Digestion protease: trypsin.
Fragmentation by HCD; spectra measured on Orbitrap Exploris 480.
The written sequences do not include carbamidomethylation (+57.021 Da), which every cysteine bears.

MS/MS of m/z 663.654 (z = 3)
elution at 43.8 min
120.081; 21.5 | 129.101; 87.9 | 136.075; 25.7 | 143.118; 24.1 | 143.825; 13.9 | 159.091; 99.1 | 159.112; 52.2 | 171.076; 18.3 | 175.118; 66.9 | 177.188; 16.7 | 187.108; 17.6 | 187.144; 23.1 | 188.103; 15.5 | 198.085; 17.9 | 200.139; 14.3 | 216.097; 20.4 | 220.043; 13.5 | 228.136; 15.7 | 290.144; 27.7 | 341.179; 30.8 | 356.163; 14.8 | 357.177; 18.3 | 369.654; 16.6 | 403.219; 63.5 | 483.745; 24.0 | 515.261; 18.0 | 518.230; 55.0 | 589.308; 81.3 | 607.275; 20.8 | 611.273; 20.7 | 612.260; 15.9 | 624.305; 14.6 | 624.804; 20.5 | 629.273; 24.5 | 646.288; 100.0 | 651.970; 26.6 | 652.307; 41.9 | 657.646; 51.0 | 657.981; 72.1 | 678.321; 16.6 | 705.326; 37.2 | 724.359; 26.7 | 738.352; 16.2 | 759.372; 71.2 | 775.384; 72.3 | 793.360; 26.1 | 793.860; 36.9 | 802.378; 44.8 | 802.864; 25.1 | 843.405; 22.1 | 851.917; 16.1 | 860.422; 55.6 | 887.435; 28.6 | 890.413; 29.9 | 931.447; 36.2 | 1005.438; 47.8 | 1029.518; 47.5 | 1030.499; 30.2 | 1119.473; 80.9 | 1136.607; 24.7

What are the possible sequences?
QSAVENLKNDDWWIDR, 99%

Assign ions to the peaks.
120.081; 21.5 ? | 129.101; 87.9 ? | 136.075; 25.7 ? | 143.118; 24.1 ? | 143.825; 13.9 ? | 159.091; 99.1 imm(W) | 159.112; 52.2 ? | 171.076; 18.3 ? | 175.118; 66.9 y1 | 177.188; 16.7 ? | 187.108; 17.6 ? | 187.144; 23.1 ? | 188.103; 15.5 a2 | 198.085; 17.9 b2-18 | 200.139; 14.3 ? | 216.097; 20.4 b2 | 220.043; 13.5 ? | 228.136; 15.7 ? | 290.144; 27.7 y2 | 341.179; 30.8 ? | 356.163; 14.8 ? | 357.177; 18.3 int. ENL | 369.654; 16.6 ? | 403.219; 63.5 ? | 483.745; 24.0 b9-18^2+ | 515.261; 18.0 ? | 518.230; 55.0 ? | 589.308; 81.3 y4 | 607.275; 20.8 ? | 611.273; 20.7 b6-18 | 612.260; 15.9 b6-17 | 624.305; 14.6 ? | 624.804; 20.5 ? | 629.273; 24.5 ? | 646.288; 100.0 ? | 651.970; 26.6 ? | 652.307; 41.9 ? | 657.646; 51.0 precursor-18^3+ | 657.981; 72.1 precursor-17^3+ | 678.321; 16.6 ? | 705.326; 37.2 ? | 724.359; 26.7 b7-18 | 738.352; 16.2 ? | 759.372; 71.2 ? | 775.384; 72.3 y5 | 793.360; 26.1 y12-18^2+ | 793.860; 36.9 b13^2+ | 802.378; 44.8 y12^2+ | 802.864; 25.1 ? | 843.405; 22.1 y13-17^2+ | 851.917; 16.1 y13^2+ | 860.422; 55.6 ? | 887.435; 28.6 y14^2+ | 890.413; 29.9 y6 | 931.447; 36.2 ? | 1005.438; 47.8 y7 | 1029.518; 47.5 ? | 1030.499; 30.2 ? | 1119.473; 80.9 y8 | 1136.607; 24.7 ?

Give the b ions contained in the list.
b2 and b13.

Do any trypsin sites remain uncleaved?
1 in total, after K8.